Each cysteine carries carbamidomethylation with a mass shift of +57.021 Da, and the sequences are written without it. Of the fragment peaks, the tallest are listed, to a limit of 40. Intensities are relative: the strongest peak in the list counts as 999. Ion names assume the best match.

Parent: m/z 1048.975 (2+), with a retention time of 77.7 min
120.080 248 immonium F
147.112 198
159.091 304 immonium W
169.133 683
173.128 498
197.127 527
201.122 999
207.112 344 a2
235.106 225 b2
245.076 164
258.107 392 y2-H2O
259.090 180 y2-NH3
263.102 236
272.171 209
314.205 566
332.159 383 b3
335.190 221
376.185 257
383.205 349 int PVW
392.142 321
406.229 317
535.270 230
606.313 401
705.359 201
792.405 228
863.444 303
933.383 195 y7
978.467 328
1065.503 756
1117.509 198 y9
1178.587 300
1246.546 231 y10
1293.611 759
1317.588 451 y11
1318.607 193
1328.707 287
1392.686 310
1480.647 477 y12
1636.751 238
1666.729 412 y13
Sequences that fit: {"SFPVWYAEALRDEEQQE": 0.99}
Formula: C94H133N23O32
Calculated mass: 2095.9487 Da
Explained intensity: 31%
Bonds covered: 8 of 16
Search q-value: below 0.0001
Order not fixed by the main ion series: S1-F2, A9-L10, R11-E17

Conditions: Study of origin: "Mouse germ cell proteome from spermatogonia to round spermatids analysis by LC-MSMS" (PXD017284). Biological source: Mus musculus. Enzymatic digestion was performed using trypsin. Peptides were fragmented with HCD and the spectra were recorded on Q Exactive HF.